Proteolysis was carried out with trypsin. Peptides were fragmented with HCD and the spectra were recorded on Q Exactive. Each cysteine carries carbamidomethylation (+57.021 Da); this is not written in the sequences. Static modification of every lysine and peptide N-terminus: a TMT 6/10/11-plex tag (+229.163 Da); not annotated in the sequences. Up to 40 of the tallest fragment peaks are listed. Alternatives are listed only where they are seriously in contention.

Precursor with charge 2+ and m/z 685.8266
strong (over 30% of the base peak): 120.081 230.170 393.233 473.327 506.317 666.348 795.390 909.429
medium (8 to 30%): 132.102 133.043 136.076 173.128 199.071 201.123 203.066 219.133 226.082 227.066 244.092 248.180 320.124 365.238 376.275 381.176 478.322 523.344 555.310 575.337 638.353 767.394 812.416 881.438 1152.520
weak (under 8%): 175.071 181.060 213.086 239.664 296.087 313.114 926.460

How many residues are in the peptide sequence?
9 residues.

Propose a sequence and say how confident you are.
  YICENQDSI, probability 99%

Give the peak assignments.
y1 132.102
imm. C(cam) 133.043
imm. Y 136.076
int DS-CO 175.071
y2-H2O 201.123
int DS 203.066
y2 219.133
int EN-H2O 226.082
whole tag 230.170
int EN 244.092
a1 365.238
b1 393.233
a2 478.322
b2 506.317
a3 638.353
b3 666.348
a4 767.394
b4 795.390
a5 881.438
b5 909.429
b7 1152.520

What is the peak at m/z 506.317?
m/z 506.317 is labelled b2, which refers to the first 2 residues (YI), charge 1+.